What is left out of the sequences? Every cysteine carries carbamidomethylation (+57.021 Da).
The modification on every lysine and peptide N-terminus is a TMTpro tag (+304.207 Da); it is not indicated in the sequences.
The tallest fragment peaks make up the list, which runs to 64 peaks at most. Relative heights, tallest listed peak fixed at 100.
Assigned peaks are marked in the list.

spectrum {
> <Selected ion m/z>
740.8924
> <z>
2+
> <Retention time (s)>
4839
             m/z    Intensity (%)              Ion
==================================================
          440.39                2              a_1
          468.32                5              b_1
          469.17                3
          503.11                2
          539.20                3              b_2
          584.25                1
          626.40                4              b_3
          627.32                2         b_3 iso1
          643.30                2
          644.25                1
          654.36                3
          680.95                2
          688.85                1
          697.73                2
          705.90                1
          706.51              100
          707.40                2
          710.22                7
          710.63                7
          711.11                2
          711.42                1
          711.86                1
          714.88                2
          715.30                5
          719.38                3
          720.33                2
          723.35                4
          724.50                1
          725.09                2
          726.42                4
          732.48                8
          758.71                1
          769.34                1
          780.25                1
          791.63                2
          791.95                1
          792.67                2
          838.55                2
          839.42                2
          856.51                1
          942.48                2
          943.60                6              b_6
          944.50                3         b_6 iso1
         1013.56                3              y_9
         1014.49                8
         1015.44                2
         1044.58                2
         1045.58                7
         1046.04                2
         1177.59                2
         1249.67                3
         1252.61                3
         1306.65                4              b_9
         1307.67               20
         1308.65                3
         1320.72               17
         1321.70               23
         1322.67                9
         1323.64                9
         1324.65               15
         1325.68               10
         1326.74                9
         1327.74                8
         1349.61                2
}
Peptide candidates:
- YASIGFTFDR, 0.90
Molecular formula: C63[13C]7H102N14[15N]2O19 | Mass error: +1.3 ppm | Measured neutral mass: 1479.770 Da | Order not shown by the fragments: I4-F6, T7-D9

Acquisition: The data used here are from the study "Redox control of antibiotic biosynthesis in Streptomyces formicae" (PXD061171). Material from Streptomyces formicae was analysed. The sample: material: whole-cell biomass; medium: SFM agar; time: 5 days growth. Digestion of the proteins employed trypsin. The fragmentation method was CID, and the measurements were made on Orbitrap Eclipse. Fragment masses are of low resolution, good to about 0.5 m/z.